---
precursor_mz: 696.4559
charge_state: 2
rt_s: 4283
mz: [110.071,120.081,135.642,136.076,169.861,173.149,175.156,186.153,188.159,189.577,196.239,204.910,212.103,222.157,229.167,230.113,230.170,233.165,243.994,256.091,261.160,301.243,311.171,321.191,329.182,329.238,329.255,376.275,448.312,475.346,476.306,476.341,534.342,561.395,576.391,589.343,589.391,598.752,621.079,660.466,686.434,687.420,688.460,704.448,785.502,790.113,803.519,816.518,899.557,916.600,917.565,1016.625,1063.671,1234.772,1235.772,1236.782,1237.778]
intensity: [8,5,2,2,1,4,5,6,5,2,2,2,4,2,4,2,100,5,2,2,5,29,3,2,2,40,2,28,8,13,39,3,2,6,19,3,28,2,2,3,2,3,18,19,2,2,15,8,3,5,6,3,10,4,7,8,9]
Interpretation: (+229.16)-VFLVQTVK(+229.16)
Match confidence: confident, 99%
PTMs: a TMT 6/10/11-plex tag on the N-terminus and a TMT 6/10/11-plex tag on K8
Molecular formula: C61[13C]8H116N12[15N]2O15
Monoisotopic mass: 1390.8954 Da
Error: +1.3 ppm
Bonds covered: 7 of 7
Protein: Latexin (LXN, G1TYE2)
Position in protein: 31-38
Protein's organism: Oryctolagus cuniculus
Precursor neutral mass: 1390.897 Da
Order not shown by the fragments: none
Assigned peaks:
120.081 Imm-F
212.103 internal QT-H2O
230.113 internal QT
230.170 cleaved tag
233.165 internal FL-CO
261.160 internal FL
301.243 a1
311.171 internal VQT-H2O
329.182 internal VQT
329.238 b1
376.275 y1
448.312 a2
475.346 y2
476.306 b2
561.395 a3
576.391 y3
589.391 b3
660.466 a4
686.434 y4-H2O
687.420 y4-NH3
688.460 b4
704.448 y4
785.502 y5-H2O
803.519 y5
816.518 b5
899.557 b6-H2O
916.600 y6
917.565 b6
1016.625 b7
1063.671 y7

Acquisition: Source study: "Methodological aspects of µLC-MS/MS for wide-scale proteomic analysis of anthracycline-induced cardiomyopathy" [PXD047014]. In terms of species, the sample is from Oryctolagus cuniculus. Proteins were subjected to digestion with trypsin. Measured on Q Exactive (HCD).